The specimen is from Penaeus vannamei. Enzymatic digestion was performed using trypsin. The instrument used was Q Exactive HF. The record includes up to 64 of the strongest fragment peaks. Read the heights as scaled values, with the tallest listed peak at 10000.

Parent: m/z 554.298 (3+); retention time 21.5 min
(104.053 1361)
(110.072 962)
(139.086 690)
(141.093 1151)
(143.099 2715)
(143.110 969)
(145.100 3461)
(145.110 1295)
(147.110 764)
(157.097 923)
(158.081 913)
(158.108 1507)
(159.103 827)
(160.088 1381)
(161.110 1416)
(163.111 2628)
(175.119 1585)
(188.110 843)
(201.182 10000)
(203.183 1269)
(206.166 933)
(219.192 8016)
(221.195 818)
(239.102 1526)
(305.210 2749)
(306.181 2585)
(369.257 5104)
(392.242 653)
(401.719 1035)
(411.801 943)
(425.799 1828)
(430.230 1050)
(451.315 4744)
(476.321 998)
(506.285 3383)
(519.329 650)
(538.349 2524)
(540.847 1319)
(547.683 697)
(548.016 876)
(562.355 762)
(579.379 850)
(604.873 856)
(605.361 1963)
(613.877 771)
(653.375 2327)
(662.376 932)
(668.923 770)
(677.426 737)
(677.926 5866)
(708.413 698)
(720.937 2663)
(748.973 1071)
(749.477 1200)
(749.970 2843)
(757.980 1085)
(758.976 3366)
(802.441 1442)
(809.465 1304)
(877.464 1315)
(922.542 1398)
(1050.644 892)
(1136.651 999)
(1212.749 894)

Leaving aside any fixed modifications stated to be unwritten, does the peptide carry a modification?
Yes. Modification(s): an iTRAQ 8-plex tag on the N-terminus and an iTRAQ 8-plex tag on K11.

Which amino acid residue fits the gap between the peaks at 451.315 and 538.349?
A gap of 87.034 fits serine (S), residue mass 87.032.

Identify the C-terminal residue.
Lysine (K)

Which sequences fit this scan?
[iTRAQ8plex]-SNVGTGGMDSK[iTRAQ8plex] (prob. 99%)

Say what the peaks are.
451.315  y1
506.285  b2
305.210  tag ion
538.349  y2
653.375  y3
605.361  b3
802.441  b6-H2O
104.053  immonium M
877.464  b7
662.376  b4
392.242  b1

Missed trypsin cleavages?
No.

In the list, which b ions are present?
b1, b2, b3, b4 and b7.